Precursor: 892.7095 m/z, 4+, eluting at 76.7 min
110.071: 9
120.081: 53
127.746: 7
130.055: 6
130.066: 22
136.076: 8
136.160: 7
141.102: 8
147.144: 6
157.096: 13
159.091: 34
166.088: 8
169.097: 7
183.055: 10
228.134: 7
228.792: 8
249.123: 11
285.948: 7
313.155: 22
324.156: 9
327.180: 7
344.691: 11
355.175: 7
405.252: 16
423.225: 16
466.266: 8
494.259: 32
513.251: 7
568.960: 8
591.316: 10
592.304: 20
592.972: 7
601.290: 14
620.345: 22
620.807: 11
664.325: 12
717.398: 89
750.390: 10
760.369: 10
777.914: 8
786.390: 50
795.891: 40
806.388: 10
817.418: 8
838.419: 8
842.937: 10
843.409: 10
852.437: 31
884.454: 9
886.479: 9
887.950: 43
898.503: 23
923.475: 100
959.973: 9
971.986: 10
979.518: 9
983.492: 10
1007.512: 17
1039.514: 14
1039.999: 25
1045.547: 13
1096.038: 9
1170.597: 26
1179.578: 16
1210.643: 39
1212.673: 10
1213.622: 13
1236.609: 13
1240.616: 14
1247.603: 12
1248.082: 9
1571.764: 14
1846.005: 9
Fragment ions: y1 at 166.088 | y2 at 313.155 | y5 at 620.345 | y6 at 717.398 | y11 at 1210.643 | b12 at 1236.609 | b15(2+) at 760.369 | b16(2+) at 795.891 | b17(2+) at 852.437 | b18(2+) at 887.950 | b18(3+) at 592.304 | b19(2+) at 923.475 | b20(2+) at 971.986 | b21(2+) at 1007.512 | b24(2+) at 1179.578 | b30(3+) at 983.492 | b24-H2O(2+) at 1170.597 | internal-AP-CO at 141.102 | internal-AP at 169.097 | internal-PPE at 324.156 | internal-PAW at 355.175 | internal-PPPL at 405.252 | internal-PPEV at 423.225 | internal-PPEVA at 494.259 | internal-PPEVAP at 591.316 | H immonium at 110.071 | F immonium at 120.081 | W immonium at 159.091
Call: HQLIHGEAAHAAPDAALAAPAWSAPPEVAPPPLFF, probable
Molecular formula: C168H243N43O44
Calculated monoisotopic mass: 3566.8099 Da
Precursor mass error: -0.3 ppm
Matched intensity: 58%
Bond coverage: 13 of 34
Observed mass: 3566.809 Da
Residues whose order the peaks leave open: H1-A12, P13-A15, W22-A24, P25-A29, P31-L33

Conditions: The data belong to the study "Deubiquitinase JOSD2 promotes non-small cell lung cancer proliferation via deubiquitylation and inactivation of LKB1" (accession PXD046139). Sample origin: Homo sapiens. The study asks how the deubiquitinase JOSD2 promotes non-small cell lung cancer growth, and it identifies LKB1 as a substrate whose kinase activity JOSD2 suppresses. Proteins were proteolysed with trypsin. Fragmentation was carried out by HCD, with Q Exactive Plus as the instrument.